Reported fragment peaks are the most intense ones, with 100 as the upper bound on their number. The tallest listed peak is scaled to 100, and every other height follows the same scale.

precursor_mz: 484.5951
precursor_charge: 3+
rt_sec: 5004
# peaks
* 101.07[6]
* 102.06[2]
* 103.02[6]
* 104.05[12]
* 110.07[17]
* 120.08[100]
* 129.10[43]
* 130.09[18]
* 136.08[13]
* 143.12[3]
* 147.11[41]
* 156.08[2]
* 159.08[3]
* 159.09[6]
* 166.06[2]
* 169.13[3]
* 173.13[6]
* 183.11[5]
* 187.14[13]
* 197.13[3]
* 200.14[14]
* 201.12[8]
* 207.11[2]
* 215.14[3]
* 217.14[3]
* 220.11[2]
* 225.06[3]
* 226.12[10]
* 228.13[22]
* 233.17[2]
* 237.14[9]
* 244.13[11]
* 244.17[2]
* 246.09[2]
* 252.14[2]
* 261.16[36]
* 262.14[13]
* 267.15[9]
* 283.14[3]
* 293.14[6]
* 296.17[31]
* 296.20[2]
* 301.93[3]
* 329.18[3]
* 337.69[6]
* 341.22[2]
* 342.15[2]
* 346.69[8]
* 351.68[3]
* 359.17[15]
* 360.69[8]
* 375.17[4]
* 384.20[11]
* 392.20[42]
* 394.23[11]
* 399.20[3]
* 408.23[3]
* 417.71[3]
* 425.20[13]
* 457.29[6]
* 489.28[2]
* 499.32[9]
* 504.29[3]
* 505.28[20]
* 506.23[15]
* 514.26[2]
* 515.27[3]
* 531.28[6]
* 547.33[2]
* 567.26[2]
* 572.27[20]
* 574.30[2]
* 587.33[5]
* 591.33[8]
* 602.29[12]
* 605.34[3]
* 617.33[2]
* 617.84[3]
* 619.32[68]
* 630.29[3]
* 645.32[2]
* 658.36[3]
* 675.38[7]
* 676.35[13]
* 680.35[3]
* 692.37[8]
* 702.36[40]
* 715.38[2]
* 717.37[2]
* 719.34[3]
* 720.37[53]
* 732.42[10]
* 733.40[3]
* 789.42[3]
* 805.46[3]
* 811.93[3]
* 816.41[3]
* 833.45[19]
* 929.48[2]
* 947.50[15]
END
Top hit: DSRFLTLNIMNK
Assignment confidence: 0.99
Error: +2.2 ppm; Bond coverage: 9 of 11; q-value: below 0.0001; Species: Mus musculus; Precursor neutral mass: 1450.763 Da; Residues whose order the peaks leave open: D1-R3
Annotated peaks:
immonium F 120.08
b5 619.32
b6 720.37
y1-H2O 129.10
y3 392.20
y1 147.11
b6-H2O 702.36
y2 261.16
internal-LN 228.13
y4 505.28
b7 833.45
y1-NH3 130.09
b3 359.17
b4 506.23
b8 947.50
internal-LN-CO 200.14
internal-LT-CO 187.14
immonium M 104.05
b5-NH3 602.29
y2-NH3 244.13
y6 732.42
b6++ 360.69
a6 692.37
a5 591.33
y3-NH3 375.17
internal-LT-H2O 197.13
b6-H2O++ 351.68
internal-SRFL 504.29
internal-LT 215.14
internal-TLN 329.18
internal-MN 246.09
b8-H2O 929.48
internal-LNI 341.22
y6-NH3 715.38

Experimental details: Sample organism: Mus musculus. Proteins were proteolysed with trypsin. Data were collected with HCD fragmentation on Q Exactive HF.